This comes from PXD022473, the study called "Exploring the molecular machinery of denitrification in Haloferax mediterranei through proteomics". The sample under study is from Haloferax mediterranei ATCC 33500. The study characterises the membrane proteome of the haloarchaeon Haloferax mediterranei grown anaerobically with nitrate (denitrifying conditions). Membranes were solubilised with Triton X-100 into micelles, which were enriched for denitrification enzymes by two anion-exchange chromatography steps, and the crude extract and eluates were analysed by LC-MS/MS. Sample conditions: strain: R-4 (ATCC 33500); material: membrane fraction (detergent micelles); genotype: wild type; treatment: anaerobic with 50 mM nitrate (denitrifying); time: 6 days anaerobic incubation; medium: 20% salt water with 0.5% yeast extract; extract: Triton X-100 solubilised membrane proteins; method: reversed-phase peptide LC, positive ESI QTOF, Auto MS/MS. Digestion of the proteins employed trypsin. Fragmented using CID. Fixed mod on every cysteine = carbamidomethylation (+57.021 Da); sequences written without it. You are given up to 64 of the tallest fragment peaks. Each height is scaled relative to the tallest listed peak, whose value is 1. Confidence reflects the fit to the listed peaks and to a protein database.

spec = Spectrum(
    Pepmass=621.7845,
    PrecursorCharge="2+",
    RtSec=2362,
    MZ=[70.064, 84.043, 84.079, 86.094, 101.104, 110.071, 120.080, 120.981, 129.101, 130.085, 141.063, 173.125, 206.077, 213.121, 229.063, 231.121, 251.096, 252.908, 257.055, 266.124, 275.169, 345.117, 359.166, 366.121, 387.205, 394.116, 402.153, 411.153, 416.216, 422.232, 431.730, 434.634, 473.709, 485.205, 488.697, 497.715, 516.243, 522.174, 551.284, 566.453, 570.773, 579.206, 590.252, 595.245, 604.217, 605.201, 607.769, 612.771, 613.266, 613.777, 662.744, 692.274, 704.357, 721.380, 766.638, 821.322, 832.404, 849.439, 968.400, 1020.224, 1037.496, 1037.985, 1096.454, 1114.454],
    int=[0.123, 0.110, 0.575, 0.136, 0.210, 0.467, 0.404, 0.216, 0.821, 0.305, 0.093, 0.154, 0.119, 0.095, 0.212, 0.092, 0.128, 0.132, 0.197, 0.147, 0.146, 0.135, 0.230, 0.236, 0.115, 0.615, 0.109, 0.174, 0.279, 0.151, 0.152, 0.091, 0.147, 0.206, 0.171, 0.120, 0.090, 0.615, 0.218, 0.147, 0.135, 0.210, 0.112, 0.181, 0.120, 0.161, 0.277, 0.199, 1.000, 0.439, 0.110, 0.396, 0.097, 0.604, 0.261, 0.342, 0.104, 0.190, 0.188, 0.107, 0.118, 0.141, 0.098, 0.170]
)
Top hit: unknown
Measured neutral mass: 1241.554 Da